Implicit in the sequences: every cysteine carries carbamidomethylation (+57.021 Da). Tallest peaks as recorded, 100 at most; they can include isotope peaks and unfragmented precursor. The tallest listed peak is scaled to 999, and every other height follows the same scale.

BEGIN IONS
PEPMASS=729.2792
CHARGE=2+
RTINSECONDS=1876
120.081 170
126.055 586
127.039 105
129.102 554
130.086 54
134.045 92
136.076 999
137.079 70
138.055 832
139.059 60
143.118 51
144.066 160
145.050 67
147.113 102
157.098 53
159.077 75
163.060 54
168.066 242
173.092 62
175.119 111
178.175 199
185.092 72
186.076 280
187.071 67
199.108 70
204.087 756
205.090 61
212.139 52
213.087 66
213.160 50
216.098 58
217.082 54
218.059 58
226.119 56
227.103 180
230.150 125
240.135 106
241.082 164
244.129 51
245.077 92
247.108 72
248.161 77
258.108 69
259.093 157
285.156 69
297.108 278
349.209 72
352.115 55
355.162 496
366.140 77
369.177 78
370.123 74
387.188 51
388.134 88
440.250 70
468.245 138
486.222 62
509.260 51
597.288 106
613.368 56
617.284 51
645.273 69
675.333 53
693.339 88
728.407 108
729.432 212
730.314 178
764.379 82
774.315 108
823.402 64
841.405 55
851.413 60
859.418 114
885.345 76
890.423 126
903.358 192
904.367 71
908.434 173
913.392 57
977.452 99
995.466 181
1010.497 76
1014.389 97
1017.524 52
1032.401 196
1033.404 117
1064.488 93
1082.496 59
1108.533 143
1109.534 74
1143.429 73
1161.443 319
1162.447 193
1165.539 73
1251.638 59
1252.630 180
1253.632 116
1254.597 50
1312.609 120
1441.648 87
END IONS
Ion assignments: 134.045: y1 +D, 297.108: y2 +Y, 387.188: b3 +KEE, 645.273: b5 +EE, 774.315: b6 +E, 903.358: b7 +E, 1032.401: b8 +E, 1161.443: b9 +E, 240.135: b2-H2O, 369.177: b3-H2O, 885.345: b7-H2O, 1014.389: b8-H2O, 1143.429: b9-H2O, 230.150: a2, 370.123: internal-EEE-H2O, 388.134: internal-EEE, 136.076: imm Y, 137.079: imm Y iso1, 904.367: b7 iso1, 1033.404: b8 iso1, 1162.447: b9 iso1
Ranking:
* KEEEEEEEEYD	99%
PTMs: none | Molecular formula: C59H84N12O31 | Monoisotopic mass: 1456.5365 Da | Error: +5.0 ppm | Matched intensity: 25% | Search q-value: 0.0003 | Order not shown by the fragments: K1-E3

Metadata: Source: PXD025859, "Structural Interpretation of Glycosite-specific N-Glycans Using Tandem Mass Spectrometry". Sample details: organism: Mus musculus; material: brain; treatment: sialidase. Proteolytic enzyme: trypsin. Spectra from Orbitrap Fusion Lumos, fragmentation method HCD.